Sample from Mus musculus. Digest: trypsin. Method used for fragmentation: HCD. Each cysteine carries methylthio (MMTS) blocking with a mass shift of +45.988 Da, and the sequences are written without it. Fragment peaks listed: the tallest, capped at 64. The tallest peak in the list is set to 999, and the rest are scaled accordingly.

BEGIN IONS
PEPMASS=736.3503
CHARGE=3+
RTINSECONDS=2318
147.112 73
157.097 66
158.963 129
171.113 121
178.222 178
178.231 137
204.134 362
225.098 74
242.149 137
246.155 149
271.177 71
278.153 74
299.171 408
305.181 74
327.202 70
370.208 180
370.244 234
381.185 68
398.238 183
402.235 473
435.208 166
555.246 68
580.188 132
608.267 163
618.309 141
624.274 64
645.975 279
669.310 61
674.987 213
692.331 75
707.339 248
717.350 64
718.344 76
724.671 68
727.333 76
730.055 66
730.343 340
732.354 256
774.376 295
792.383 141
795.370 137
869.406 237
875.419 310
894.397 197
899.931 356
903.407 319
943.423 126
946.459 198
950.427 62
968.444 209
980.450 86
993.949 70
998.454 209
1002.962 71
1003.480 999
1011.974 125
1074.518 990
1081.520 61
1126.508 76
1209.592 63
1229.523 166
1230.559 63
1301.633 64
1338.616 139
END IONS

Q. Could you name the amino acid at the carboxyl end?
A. K, lysine.

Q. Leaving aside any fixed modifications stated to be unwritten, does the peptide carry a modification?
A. Negative.

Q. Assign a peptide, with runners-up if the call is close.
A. SPSHSQLSSGLQEHNSEPTGK (confidence 99%)

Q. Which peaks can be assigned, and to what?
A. y(1) (147.112) | y(2) (204.134) | y(3) (305.181) | y(4) (402.235) | y(6) (618.309) | y(7) (732.354) | y(8) (869.406) | y(8)^2+ (435.208) | y(9) (998.454) | y(10) (1126.508) | y(13)^2+ (692.331) | y(15)^2+ (792.383) | y(17)^2+ (899.931) | y(18)^3+ (645.975) | y(19)^2+ (1011.974) | y(19)^3+ (674.987) | y(20)^3+ (707.339) | b(6) (624.274) | b(10) (968.444) | b(11) (1081.520) | b(12) (1209.592) | b(13) (1338.616) | b(15)^2+ (795.370) | b(17)^2+ (903.407) | y(9)-H2O (980.450) | y(10)-NH3^2+ (555.246) | y(14)-NH3^2+ (727.333) | y(19)-H2O^2+ (1002.962) | b(9)-NH3 (894.397) | b(10)-H2O (950.427) | b(18)-NH3^2+ (943.423) | b(19)-NH3^2+ (993.949) | a(2) (157.097) | precursor-H2O^3+ (730.343) | internal GL (171.113) | internal SH (225.098) | internal QL (242.149) | internal GLQ (299.171)